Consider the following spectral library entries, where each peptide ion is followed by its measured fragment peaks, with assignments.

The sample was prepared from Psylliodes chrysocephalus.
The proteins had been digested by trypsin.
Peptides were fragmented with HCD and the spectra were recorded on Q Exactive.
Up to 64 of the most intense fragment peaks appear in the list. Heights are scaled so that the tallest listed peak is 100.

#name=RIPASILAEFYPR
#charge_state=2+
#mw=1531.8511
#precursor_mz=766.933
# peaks
120.081|98 [F immonium]
129.103|18
136.076|33 [Y immonium]
147.113|14
157.096|15
157.109|23 [y1-H2O]
157.133|18
167.080|9
169.133|11
175.119|28 [y1]
183.149|9
185.092|22
185.129|21
186.088|10
191.721|11
191.744|13
197.129|10
215.139|10
219.149|15
223.107|11
225.171|23
231.114|10
242.198|11 [a2]
249.123|14
255.145|38 [y2-NH3]
267.149|36
270.192|19 [b2]
272.171|37 [y2]
294.180|11
295.143|10
314.148|9
387.164|9
460.287|11
582.305|42 [y4]
610.307|23
610.794|10
612.312|9
618.302|12
618.805|52
619.307|100
632.339|18 [y11++]
634.848|11
692.843|10
734.382|9
743.344|10
755.425|13
757.933|15 [precursor-H2O++]
758.420|78 [precursor-NH3++]
904.445|11
905.447|25
951.561|35 [b9]
1052.521|19
1053.524|23
1098.627|15 [b10]
1139.549|17
1140.555|26
1179.693|16
1233.698|9 [a11]
1236.597|23
1237.606|47
1261.699|22 [b11]
1263.672|48 [y11]
1268.700|10
1376.751|22 [y12]
Conf.: firm

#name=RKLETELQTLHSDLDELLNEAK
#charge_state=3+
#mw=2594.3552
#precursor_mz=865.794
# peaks
216.435|6
216.518|6
216.544|7
218.150|37 [y2]
244.094|9 [internal NE]
329.183|8 [y3-H2O]
347.190|8 [y3]
391.093|7
461.235|29 [y4]
520.318|9
527.330|6 [b4]
541.304|25 [b9-H2O++]
550.310|14 [b9++]
574.319|14 [y5]
597.847|10 [b10-H2O++]
606.851|13 [b10++]
636.997|6
661.383|20
666.876|6
675.380|57 [b11++]
683.334|9 [y12-H2O++]
683.848|7
687.404|11 [y6]
692.343|52 [y12++]
718.895|24 [b12++]
748.881|7 [y13++]
757.428|11
776.411|38 [b13++]
793.410|9
799.415|9
816.446|19 [y7]
832.952|15 [b14++]
851.450|8
854.110|10
859.800|60
860.124|100 [precursor-NH3+++]
860.776|29
870.507|10 [b7]
890.466|31 [b15++]
931.471|15 [y8]
954.987|43 [b16++]
997.534|9
998.559|14 [b8]
1011.530|56 [b17++]
1039.560|11
1044.557|13 [y9]
1067.578|11
1068.071|29 [b18++]
1081.577|7
1085.552|7
1086.038|9
1099.621|12
1125.099|18 [b19++]
1157.522|6
1159.588|23 [y10]
1178.507|7
1181.117|7
1184.705|10 [a10]
1189.617|25 [b20++]
1212.695|46 [b10]
1225.135|13 [b21++]
1246.615|60 [y11]
1383.678|44 [y12]
1496.753|6 [y13]
Conf.: firm

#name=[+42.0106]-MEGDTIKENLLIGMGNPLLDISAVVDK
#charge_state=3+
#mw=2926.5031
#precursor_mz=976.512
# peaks
211.144|17 [internal PL]
215.139|19 [internal TI]
240.134|5
262.140|21 [y2]
268.166|9
305.104|6
325.188|10 [internal NPL]
360.131|19 [internal GMGN]
361.207|28 [y3]
439.257|17 [internal PLLD]
460.276|13 [y4]
486.256|8
530.734|11 [b9++]
531.314|10 [y5]
558.190|16 [b5-H2O]
576.197|21 [b5]
581.329|9
585.344|46 [y11++]
587.275|43 [b10++]
598.359|39
599.352|10
618.349|29 [y6]
625.336|12
643.818|26 [b11++]
671.268|28 [b6-H2O]
689.282|14 [b6]
700.362|8 [b12++]
711.444|27
729.366|10
731.430|20 [y7]
768.459|10
787.452|9
809.478|9
846.460|41 [y8]
880.609|16
946.419|12 [b8]
959.544|49 [y9]
970.837|9 [precursor-NH3+++]
984.529|9
1060.459|35 [b9]
1072.626|15 [y10]
1095.532|15
1106.772|6
1107.778|16
1128.546|9
1169.679|100 [y11]
1173.550|53 [b10]
1190.636|12
1262.852|12
1263.861|23
1269.597|12 [b11-NH3]
1283.717|18 [y12]
1284.693|10 [y24++]
1286.643|27 [b11]
1287.624|16
1340.744|27 [y13]
1376.934|8
1399.710|18 [b12]
1456.719|13
1471.786|9 [y14]
1528.808|35 [y15]
1529.789|18
1661.834|8
1758.807|13
Conf.: firm